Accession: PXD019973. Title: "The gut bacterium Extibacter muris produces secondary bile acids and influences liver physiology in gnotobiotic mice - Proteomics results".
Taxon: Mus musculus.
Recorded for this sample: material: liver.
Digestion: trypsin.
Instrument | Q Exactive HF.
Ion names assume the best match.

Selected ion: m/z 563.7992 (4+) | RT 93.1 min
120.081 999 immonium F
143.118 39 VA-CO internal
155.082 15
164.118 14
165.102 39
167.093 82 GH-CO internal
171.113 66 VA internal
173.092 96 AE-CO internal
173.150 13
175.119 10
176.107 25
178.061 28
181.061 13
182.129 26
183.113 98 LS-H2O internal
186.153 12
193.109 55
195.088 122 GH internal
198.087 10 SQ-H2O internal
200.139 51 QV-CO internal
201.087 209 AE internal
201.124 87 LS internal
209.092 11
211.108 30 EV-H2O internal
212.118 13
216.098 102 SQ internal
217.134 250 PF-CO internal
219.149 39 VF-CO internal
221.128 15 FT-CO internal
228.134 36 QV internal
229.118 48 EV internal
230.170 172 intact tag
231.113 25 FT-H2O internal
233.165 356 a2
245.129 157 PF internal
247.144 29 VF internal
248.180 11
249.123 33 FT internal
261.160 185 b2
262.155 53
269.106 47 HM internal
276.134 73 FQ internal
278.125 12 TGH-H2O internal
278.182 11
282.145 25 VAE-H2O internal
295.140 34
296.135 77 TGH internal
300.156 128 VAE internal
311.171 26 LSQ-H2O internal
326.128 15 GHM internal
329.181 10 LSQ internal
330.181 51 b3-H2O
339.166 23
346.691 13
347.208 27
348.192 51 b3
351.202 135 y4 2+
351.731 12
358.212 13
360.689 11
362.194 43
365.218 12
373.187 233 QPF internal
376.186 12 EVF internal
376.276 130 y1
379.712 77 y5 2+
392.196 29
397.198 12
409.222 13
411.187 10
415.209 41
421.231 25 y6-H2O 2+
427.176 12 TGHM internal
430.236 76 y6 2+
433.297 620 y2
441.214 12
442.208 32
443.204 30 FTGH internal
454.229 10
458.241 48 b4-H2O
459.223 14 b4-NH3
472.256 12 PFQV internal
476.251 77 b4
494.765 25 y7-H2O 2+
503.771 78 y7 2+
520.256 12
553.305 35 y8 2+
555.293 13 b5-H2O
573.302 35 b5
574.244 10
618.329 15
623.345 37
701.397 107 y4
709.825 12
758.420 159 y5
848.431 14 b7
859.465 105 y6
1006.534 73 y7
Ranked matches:
#1 FLSQPFQVAEVFTGHMGK[+229.1629]	99%
Molecular formula: C102[13C]4H159N24[15N]O27S | Monoisotopic mass: 2251.1663 Da | Explained intensity: 88% | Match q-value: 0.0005 | Protein: ATP synthase F(1) complex catalytic subunit beta, mitochondrial (Atp5f1b, P56480) | Organism: Mus musculus | Residues whose order the peaks leave open: F1-L2, F6-Q7, V8-E10, H15-M16